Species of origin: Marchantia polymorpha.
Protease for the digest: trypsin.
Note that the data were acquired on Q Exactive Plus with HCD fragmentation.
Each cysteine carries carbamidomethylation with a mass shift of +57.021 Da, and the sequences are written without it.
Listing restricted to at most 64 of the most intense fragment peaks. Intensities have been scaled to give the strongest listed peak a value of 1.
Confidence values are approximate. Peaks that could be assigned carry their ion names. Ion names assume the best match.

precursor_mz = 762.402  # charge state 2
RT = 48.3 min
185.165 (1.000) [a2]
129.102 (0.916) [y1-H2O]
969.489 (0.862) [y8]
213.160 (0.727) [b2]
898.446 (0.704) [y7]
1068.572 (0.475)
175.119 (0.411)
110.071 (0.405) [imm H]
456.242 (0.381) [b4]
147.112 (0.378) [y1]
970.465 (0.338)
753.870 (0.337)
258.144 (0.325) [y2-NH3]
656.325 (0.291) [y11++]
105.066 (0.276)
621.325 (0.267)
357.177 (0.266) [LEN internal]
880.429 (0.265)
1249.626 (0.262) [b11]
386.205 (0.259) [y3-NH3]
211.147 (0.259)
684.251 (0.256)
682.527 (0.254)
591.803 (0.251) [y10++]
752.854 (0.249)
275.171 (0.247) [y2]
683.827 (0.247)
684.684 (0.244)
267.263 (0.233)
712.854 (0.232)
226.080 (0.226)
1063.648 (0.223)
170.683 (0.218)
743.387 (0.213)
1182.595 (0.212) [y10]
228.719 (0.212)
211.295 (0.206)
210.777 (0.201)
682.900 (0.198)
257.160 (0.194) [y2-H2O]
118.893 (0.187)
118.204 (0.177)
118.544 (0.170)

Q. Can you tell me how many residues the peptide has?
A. 13 residues in total.

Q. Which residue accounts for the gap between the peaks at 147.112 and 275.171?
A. A residue mass of 128.059, that of glutamine (Q), matches the observed gap of 128.059.

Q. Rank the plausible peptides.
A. VLENVAHPNFQQK
Reliability: very strong

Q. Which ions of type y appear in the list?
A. y1, y2, y7, y8, y10 and y11.

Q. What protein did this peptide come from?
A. SEC7 domain-containing protein (AXG93_2637s1050, A0A176VEI4), residues 625 to 637.

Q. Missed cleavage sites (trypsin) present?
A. No.